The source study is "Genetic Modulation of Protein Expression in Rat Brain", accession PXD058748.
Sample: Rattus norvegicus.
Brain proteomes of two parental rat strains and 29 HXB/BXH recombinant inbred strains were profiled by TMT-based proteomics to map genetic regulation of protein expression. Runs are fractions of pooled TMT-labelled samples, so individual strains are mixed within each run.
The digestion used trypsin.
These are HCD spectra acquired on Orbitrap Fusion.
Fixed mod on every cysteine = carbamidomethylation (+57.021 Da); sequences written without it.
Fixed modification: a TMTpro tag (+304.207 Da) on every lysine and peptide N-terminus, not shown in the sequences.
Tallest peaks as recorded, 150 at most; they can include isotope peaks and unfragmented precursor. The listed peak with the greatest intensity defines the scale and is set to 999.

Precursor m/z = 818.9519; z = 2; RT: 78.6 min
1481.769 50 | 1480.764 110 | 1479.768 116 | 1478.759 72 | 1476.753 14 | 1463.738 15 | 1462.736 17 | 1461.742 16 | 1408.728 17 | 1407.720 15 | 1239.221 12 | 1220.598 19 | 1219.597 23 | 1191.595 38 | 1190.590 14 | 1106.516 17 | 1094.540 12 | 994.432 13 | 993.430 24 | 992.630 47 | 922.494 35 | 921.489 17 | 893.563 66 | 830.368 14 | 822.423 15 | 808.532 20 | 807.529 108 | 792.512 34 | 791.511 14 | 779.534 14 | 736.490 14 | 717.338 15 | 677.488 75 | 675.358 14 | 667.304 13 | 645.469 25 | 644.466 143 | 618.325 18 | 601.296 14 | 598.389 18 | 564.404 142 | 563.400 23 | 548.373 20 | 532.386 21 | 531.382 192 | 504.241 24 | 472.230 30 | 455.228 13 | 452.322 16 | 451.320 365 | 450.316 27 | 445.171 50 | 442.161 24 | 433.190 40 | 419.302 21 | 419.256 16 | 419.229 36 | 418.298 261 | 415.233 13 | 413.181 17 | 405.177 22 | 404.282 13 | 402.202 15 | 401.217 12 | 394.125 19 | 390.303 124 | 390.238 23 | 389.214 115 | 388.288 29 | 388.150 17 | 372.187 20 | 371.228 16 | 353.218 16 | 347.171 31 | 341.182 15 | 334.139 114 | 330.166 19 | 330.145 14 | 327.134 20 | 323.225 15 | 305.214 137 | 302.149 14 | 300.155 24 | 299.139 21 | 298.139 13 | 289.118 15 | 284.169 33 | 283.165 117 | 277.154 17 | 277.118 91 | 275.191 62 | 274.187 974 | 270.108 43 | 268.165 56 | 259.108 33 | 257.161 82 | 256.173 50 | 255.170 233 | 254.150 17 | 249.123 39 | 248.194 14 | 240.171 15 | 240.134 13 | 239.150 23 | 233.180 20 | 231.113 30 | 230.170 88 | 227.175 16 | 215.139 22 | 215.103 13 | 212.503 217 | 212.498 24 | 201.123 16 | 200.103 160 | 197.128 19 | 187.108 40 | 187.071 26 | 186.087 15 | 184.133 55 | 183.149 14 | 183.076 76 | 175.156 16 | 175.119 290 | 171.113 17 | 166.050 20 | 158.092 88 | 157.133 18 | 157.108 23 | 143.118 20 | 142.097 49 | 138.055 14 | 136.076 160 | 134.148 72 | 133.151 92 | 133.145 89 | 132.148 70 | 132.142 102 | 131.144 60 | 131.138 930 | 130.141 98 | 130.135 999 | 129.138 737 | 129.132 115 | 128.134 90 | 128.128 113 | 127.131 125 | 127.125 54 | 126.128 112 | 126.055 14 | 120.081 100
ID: LLLYYYDDVR
Probability correct: 99%
Mods: only the fixed ones
Explained intensity: 64%
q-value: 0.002
From protein: Long-chain-fatty-acid--CoA ligase 1 (Acsl1, P18163)
Species: Rattus norvegicus
Order taken from the database: none
Ion assignments:
ion	m/z
reporter	126.13
reporter	127.13
reporter	127.13
reporter	128.13
reporter	128.13
reporter	129.13
reporter	129.14
reporter	130.14
reporter	130.14
reporter	131.14
reporter	131.14
reporter	132.14
reporter	132.15
reporter	133.15
reporter	133.15
reporter	134.15
imm. Y	136.08
y1-H2O	157.11
y1-NH3	158.09
y1	175.12
int DV-CO	187.11
int DV	215.10
int LL	227.18
y2-NH3	257.16
y2	274.19
y2+i	275.19
int LY	277.15
int YY-CO	299.14
tag ion	305.21
int YY	327.13
y3-NH3	372.19
y3	389.21
int LLY	390.24
a1	390.30
int YDD	394.13
b1	418.30
b1+i	419.30
int YYD	442.16
y4	504.24
b2	531.38
b2+i	532.39
y9-H2O(2+)	601.30
b3	644.47
b3+i	645.47
y5	667.30
a4	779.53
b4	807.53
b4+i	808.53
y6	830.37
y7	993.43
y7+i	994.43
y8	1106.52
y9	1219.60
y9+i	1220.60